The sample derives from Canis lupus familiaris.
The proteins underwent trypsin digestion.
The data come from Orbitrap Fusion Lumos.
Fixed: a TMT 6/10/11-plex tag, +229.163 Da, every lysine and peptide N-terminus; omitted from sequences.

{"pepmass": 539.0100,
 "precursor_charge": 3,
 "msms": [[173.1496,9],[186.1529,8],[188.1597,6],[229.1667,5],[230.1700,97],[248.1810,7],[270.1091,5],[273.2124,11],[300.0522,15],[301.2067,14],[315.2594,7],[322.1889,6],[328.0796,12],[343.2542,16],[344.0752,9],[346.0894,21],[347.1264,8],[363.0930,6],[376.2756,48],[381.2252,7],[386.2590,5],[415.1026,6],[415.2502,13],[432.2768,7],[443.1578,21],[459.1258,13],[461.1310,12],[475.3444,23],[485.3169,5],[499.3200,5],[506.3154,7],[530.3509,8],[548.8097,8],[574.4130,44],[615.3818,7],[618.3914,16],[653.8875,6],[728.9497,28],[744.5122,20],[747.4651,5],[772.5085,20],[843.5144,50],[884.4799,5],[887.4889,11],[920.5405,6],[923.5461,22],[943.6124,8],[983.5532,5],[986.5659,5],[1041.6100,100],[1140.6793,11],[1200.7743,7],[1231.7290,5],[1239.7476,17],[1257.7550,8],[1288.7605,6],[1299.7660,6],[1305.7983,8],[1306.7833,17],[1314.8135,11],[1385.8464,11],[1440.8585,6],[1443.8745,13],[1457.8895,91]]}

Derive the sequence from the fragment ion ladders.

Since the precursor at m/z 539.0100 has charge 3+, its neutral mass is 1614.008 Da.

y series, read from the C-terminus, beginning at water plus a proton (19.018):
y1 376.2756: +357.2578 = K(+229.16)
y2 475.3444: +99.0688 = V
y3 574.4130: +99.0686 = V
y ion 843.5144: +269.1014 = an unread stretch
y ion 1200.7743: +357.2599 = K(+229.16)
y ion 1314.8135: +114.0392 = N
Remainder from the last y ion to MH+: 300.20 = A with the terminal +229.16

Take a proton (1.007) as the start and read the b series from the N-terminus:
b1 301.2067: +300.1994 = A with the terminal +229.16
b2 415.2502: +114.0435 = N
b3 772.5085: +357.2583 = K(+229.16)
b ion 1041.6100: +269.1015 = an unread stretch
b ion 1140.6793: +99.0693 = V
b ion 1239.7476: +99.0683 = V
MH+ less water exceeds the last b ion by 357.26, corresponding to K(+229.16)

Reading, N- to C-terminus: ANK[gap 269.1015]VVK (unresolved stretches are given as masses).

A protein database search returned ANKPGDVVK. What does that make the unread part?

269.1015 = PGD (calculated 269.101)
Its calculated mass is 1614.007 Da, and the precursor gives 1614.008.

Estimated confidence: high, 99%
Matched peaks:
  230.1700 tag ion
  270.1091 internal PGD
  273.2124 a1
  301.2067 b1
  376.2756 y1
  415.2502 b2
  475.3444 y2
  574.4130 y3
  744.5122 a3
  772.5085 b3
  843.5144 y6
  1041.6100 b6
  1140.6793 b7
  1200.7743 y7
  1239.7476 b8
  1314.8135 y8